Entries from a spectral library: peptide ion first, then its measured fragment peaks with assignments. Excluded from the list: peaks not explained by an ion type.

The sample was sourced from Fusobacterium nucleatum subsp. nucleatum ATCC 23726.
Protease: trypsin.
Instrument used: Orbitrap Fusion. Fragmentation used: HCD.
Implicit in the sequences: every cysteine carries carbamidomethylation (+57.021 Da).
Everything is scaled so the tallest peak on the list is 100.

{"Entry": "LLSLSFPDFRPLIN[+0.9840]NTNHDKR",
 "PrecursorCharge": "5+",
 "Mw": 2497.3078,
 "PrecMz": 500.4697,
 "productMz": [173.128,175.119,185.092,199.181,201.123,213.086,227.176,270.145,278.155,288.157,296.198,303.215,314.209,330.182,348.192,385.701,418.240,442.723,491.725,496.313,514.322,516.264,542.626,555.304,580.968,613.319,662.334,669.349,726.397,770.395,813.437,856.474,870.950,884.443,919.481,999.468],
 "intensity": [29,23,9,28,26,11,19,23,16,15,22,100,14,11,12,18,19,16,9,12,18,9,49,16,29,45,17,15,23,17,14,12,11,10,9,19],
 "annotation": ["LS-CO internal","y1","PD-CO internal","a2","LS internal","PD internal","b2","SLS-H2O internal","y4++","SLS internal","b3-H2O","y2","b3","LSF-H2O internal","LSF internal","y6++","y3","y7++","y8-NH3++","b5-H2O","b5","PDFR internal","y13+++","y4","y14+++","y10++","y16+++","y5","PDFRPL internal","y6","y13++","b15-NH3++","y14++","y7","y15++","y8"]}
Conf.: fairly high, 95%